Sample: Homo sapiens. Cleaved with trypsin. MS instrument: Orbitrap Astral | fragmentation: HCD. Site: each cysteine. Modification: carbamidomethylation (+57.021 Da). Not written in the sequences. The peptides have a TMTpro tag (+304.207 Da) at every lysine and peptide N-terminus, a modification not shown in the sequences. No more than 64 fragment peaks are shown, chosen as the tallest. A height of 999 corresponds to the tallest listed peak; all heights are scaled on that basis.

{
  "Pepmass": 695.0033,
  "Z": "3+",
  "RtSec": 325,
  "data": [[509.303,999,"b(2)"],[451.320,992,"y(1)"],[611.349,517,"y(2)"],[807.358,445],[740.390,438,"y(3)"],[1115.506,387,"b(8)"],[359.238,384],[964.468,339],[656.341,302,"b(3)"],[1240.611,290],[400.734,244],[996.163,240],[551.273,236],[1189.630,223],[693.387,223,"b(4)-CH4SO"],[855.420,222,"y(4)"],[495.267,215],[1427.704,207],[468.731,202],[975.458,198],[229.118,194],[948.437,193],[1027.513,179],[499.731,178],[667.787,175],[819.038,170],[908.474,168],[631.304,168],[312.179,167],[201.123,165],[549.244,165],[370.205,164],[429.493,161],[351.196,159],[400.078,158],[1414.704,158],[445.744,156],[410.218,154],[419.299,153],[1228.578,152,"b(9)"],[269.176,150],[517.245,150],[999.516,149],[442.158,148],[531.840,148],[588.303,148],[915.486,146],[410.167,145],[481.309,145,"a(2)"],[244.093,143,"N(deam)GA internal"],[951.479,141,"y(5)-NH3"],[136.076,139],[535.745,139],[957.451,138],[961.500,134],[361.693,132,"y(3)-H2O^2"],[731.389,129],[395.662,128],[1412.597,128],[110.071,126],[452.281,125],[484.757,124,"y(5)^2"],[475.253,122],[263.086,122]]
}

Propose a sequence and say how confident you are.
GFM(ox)TN(deam)GADIDECK (prob. 0.95)

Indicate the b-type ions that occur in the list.
b2, b3, b8 and b9.

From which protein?
Fibrillin-1 (FBN1, P35555), residues 2395 to 2407.

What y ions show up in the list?
y1, y2, y3, y4 and y5.

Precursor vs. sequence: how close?
Theoretical m/z 695.0038; mass error -0.7 ppm.